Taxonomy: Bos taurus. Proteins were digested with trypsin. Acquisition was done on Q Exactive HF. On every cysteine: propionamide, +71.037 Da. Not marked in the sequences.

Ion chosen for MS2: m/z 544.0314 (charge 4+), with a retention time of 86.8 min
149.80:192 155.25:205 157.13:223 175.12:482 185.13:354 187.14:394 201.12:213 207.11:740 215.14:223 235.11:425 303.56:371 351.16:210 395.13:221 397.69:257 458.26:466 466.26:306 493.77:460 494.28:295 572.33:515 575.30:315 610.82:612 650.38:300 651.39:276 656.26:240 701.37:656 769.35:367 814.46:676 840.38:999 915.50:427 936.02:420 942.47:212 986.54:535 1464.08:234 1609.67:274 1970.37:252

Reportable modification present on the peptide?
No modifications to list.

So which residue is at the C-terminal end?
Arginine (R).

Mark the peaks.
- 157.13: internal-IA-CO
- 175.12: y1
- 185.13: internal-IA
- 187.14: internal-TL-CO
- 207.11: internal-AY-CO
- 215.14: internal-TL
- 235.11: internal-AY
- 458.26: y7^2
- 493.77: y8^2
- 572.33: y4
- 575.30: y9^2
- 610.82: y10^2
- 656.26: b7
- 701.37: y5
- 769.35: b8
- 814.46: y6
- 840.38: b9
- 915.50: y7
- 986.54: y8

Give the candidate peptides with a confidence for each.
GTSTHDGIAIAYATLEHFIR (firm, 99%)

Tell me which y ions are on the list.
y1, y4, y5, y6, y7, y8, y9 and y10.

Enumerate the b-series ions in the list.
b7, b8 and b9.